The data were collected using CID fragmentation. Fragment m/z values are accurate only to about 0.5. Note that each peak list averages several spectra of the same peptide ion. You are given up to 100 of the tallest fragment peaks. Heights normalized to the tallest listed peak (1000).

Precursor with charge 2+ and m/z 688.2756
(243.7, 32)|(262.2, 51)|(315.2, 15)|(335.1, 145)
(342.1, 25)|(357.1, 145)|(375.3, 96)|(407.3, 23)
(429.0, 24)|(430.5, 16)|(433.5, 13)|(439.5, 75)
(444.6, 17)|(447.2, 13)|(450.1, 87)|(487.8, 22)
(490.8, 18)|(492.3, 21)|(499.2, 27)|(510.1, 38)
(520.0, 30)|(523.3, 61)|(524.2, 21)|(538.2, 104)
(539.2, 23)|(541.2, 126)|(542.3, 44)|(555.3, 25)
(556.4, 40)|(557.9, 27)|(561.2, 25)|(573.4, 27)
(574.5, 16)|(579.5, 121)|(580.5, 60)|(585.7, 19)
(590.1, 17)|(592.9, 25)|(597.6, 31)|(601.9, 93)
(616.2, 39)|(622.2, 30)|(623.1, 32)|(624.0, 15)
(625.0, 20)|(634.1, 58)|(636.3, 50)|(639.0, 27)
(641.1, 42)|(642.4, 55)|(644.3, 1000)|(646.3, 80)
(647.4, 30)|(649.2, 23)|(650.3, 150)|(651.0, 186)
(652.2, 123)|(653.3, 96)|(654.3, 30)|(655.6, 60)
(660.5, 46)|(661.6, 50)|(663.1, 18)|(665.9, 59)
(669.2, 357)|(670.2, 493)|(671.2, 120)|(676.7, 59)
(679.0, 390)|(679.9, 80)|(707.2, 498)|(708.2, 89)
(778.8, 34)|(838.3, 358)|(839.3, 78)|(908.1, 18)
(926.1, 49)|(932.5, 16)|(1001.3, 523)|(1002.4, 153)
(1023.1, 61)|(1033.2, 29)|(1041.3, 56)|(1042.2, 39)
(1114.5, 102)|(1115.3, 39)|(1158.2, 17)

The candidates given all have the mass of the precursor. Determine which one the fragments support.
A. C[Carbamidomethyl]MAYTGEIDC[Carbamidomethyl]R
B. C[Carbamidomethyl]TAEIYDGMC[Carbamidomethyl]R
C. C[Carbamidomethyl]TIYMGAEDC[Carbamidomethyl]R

Answer: C, C[Carbamidomethyl]TIYMGAEDC[Carbamidomethyl]R.

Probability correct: 99%
Peak labels: 1001.3 [y8] | 707.2 [y6] | 679.0 [parent-H2O++] | 838.3 [y7] | 669.2 [b5] | 1002.4 [y8 M+1] | 650.3 [y5] | 335.1 [y2] | 357.1 [b3-H2O] | 538.2 [b4] | 1114.5 [y9] | 375.3 [b3] | 708.2 [y6 M+1] | 450.1 [y3] | 839.3 [y7 M+1] | 1041.3 [b9] | 262.2 [b2] | 1115.3 [y9 M+1] | 1042.2 [b9 M+1] | 561.2 [y4-H2O] | 539.2 [b4 M+1]